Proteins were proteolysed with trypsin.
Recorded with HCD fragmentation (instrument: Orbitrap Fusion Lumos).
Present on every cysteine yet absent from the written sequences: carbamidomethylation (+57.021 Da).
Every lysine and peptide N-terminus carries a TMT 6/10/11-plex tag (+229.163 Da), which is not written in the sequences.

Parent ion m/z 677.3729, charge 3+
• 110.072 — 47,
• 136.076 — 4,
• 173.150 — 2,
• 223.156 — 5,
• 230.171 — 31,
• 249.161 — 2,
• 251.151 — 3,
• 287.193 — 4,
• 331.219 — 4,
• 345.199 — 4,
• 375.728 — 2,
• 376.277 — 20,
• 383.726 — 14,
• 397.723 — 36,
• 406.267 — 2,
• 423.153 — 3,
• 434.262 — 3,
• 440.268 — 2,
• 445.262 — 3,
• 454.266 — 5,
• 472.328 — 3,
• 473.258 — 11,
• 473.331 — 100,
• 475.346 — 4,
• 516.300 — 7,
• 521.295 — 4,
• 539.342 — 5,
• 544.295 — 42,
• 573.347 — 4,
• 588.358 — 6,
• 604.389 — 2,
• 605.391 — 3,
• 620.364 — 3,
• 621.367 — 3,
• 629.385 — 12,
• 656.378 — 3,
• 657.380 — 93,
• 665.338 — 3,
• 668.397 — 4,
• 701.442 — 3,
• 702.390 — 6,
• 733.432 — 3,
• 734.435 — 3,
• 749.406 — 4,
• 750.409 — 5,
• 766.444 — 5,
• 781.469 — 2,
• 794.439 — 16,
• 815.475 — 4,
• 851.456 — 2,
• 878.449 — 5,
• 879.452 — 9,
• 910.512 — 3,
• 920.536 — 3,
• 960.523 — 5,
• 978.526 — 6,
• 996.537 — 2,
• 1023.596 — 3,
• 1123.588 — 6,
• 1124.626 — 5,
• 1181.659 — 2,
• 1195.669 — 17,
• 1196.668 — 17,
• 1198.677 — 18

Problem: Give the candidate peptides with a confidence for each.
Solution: DQALHIYGSDIDPK
Posterior probability: 99%

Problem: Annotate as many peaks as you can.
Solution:
y1	376.277
y2	473.331
y3	588.358
y4	701.442
y7	960.523
y8	1123.588
b1	345.199
b2	473.258
b3	544.295
b4	657.380
b5	794.439
b5++	397.723
b6++	454.266
b10++	665.338
a2	445.262
a3	516.300
a4	629.385
a5	766.444
LH-CO internal	223.156
LH internal	251.151
YGSD internal	423.153
imm H	110.072
imm Y	136.076
cleaved tag	230.171

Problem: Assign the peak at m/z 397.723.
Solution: m/z 397.723 is b5++: the first 5 residues (DQALH), charge 2+.

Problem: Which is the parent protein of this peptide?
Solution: Putative RNA methylase (Dhaf_3242, B8G1K8), residues 250 to 263.

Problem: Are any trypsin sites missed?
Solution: No, none.

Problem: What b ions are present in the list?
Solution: b1, b2, b3, b4, b5, b6 and b10.